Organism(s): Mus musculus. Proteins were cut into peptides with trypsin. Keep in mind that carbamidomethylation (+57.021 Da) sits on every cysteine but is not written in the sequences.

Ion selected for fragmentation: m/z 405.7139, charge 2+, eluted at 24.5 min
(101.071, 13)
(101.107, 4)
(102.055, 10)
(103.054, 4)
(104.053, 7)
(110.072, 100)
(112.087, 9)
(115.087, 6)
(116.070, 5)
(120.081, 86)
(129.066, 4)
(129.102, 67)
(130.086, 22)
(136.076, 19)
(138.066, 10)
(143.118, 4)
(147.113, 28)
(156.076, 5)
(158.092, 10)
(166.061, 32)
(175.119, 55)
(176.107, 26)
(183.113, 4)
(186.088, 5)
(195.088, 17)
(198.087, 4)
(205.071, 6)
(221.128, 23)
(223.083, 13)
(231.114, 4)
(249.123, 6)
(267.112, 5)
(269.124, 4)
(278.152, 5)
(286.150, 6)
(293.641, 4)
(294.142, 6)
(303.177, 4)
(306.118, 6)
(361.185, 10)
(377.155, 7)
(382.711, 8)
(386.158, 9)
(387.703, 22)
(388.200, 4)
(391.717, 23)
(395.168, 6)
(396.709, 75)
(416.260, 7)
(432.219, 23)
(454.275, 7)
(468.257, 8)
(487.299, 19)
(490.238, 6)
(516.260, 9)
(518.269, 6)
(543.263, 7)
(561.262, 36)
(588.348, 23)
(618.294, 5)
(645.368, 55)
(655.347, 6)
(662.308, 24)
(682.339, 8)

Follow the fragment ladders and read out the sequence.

Precursor: m/z 405.7139; charge: 2+; neutral mass: 809.413 Da.

With water plus a proton (19.018) as the starting point, the y ladder from the C-terminus reads:
y1 175.119: +156.101 = R
y2 303.177: +128.058 = Q
y3 416.260: +113.083 = L/I
y4 487.299: +71.039 = A
y5 588.348: +101.049 = T
y6 645.368: +57.020 = G
What remains between the final y ion and the whole peptide (MH+)? 165.05 = H with the terminal +27.99

b ladder (N-terminus first), start = proton (1.007):
b1 166.061: +165.054 = H with the terminal +27.99
b2 223.083: +57.022 = G
b4 395.168: +172.085 = a mass that would fit A + T
How far from the last b ion to MH+ minus water? 397.24 = a gap, left open

The peptide that matches is (+27.99)-HGTALQR, with a calculated mass of 809.414 Da. The mass differences alone cannot distinguish L from I.

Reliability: high
Explained peaks:
* 101.071 = imm Q
* 110.072 = imm H
* 112.087 = imm R-NH3
* 138.066 = a1
* 158.092 = y1-NH3
* 166.061 = b1
* 175.119 = y1
* 195.088 = a2
* 198.087 = b4 2+
* 205.071 = b2-H2O
* 223.083 = b2
* 286.150 = y2-NH3
* 303.177 = y2
* 306.118 = b3-H2O
* 377.155 = b4-H2O
* 395.168 = b4
* 396.709 = precursor-H2O 2+
* 416.260 = y3
* 487.299 = y4
* 490.238 = b5-H2O
* 588.348 = y5
* 618.294 = b6-H2O
* 645.368 = y6